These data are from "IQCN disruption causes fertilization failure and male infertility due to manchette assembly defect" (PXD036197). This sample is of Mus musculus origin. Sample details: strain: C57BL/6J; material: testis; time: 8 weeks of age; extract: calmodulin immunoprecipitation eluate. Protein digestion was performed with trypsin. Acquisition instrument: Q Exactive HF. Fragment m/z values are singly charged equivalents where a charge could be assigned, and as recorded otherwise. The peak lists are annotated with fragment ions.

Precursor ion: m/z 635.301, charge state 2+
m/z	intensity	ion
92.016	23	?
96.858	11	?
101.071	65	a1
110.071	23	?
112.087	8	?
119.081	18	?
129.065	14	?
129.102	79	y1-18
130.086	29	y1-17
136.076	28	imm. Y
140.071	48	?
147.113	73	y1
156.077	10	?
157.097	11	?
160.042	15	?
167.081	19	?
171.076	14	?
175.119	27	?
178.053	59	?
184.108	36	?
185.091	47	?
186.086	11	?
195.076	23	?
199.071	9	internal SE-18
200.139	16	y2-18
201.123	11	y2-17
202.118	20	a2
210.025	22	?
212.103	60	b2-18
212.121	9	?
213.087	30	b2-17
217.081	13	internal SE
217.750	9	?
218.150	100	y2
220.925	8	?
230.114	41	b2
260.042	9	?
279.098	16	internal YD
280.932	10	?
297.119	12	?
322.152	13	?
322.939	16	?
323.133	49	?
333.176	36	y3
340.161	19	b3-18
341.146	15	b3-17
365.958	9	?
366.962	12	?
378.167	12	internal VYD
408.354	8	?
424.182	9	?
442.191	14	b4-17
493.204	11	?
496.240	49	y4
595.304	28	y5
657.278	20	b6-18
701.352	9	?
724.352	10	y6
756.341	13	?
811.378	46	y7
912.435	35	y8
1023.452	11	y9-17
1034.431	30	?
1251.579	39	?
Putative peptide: QTQTSEVYDAK
Certainty: confident
Share of listed intensity explained: 55% | Bonds covered: 9 of 10 | Protein: Pericentriolar material 1 protein (Pcm1, Q9R0L6) | Position in protein: 1749-1759 | Residues the ladder does not order: Q1-T2